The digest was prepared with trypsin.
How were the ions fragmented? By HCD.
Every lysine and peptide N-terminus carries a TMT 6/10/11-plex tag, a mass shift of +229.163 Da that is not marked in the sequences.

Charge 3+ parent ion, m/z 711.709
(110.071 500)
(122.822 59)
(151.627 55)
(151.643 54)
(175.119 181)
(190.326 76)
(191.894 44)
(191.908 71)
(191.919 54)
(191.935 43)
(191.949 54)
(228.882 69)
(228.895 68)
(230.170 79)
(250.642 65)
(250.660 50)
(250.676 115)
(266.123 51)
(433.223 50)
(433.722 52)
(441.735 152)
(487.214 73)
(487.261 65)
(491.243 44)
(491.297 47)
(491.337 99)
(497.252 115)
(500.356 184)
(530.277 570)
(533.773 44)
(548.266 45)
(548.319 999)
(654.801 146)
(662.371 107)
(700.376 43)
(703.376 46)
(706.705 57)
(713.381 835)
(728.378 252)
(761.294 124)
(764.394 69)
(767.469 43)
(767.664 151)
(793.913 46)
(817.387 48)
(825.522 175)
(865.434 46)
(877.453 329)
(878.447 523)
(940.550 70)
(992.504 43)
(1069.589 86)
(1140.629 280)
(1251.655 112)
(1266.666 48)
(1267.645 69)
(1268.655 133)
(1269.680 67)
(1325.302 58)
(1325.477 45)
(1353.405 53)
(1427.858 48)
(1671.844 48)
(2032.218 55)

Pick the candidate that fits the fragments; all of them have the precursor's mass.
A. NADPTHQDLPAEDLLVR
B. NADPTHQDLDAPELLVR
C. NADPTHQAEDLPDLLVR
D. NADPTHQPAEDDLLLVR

Option C: NADPTHQAEDLPDLLVR.

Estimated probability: 99%
Fragment ions: Imm-H at 110.071; y1 at 175.119; whole tag at 230.170; b6²⁺ at 433.223; b6²⁺ 13C at 433.722; b7²⁺ at 497.252; y4 at 500.356; b3 at 530.277; b10²⁺ at 654.801; y12²⁺ at 703.376; b5 at 728.378; y14-NH3²⁺ at 793.913; b13²⁺ at 817.387; y7 at 825.522; b6 at 865.434; y8 at 940.550; y9 at 1069.589; y10 at 1140.629; y11-NH3 at 1251.655